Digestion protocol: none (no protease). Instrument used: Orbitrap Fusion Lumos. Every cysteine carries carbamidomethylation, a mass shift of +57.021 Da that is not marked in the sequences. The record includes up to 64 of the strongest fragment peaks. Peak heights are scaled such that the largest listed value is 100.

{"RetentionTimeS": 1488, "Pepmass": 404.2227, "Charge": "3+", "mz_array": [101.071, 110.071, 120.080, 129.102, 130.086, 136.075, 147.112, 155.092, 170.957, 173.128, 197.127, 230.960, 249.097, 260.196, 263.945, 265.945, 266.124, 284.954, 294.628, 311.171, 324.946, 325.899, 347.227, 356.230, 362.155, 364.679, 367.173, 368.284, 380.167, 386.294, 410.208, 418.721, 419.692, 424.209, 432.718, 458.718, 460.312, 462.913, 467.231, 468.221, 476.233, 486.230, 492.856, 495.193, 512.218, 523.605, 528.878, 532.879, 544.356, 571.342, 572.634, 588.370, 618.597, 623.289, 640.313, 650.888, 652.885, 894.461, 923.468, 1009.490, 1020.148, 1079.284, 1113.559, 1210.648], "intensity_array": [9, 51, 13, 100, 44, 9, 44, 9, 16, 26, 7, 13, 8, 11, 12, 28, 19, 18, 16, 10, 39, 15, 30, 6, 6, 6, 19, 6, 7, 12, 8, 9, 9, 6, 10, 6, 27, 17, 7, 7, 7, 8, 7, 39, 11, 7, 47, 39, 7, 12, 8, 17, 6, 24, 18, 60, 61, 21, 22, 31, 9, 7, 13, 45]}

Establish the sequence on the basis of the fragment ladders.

The precursor at m/z 404.2227, charge 3+, has a neutral mass of 1209.646 Da.

The y-ion series, read from the C-terminus, with a start of 19.018 (water plus a proton):
y1 147.112: +128.094 = K
y2 260.196: +113.084 = L/I
y3 347.227: +87.031 = S
y4 460.312: +113.085 = L/I
y5 588.370: +128.058 = Q
Remainder from the last y ion to MH+: 622.28 = an unassigned stretch

From a start of one proton (1.007), the b ions read from the N-terminal end:
b2 266.124: +265.117 = maybe H + Q; order not shown
b3 380.167: +114.043 = N
b4 495.193: +115.026 = D
b5 623.289: +128.096 = K

The steps fix [265.117]NDKQLSLK, where a mass stands for residues that they leave open. L stands for leucine or isoleucine, which have the same mass.

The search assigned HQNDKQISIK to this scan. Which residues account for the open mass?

Gap 265.117 -> HQ (265.117)
Peptide mass: 1209.647 Da (calculated).

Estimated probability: 99%
Fragment matches:
ion	m/z
y1+ +K	147.11
y2+ +I	260.20
y3+ +S	347.23
y4+ +I	460.31
y5+ +Q	588.37
b2+ +HQ	266.12
b3+ +N	380.17
b4+ +D	495.19
b5+ +K	623.29
b7++ +QI	432.72
b8++ +S	476.23
y1-H2O+	129.10
y1-NH3+	130.09
y5-NH3+	571.34
b2-NH3+	249.10
b3-H2O+	362.16
b6-H2O++	367.17
b7-NH3++	424.21
b8-H2O++	467.23
prec+	1210.65
internal QNDK	486.23
Q immonium	101.07
H immonium	110.07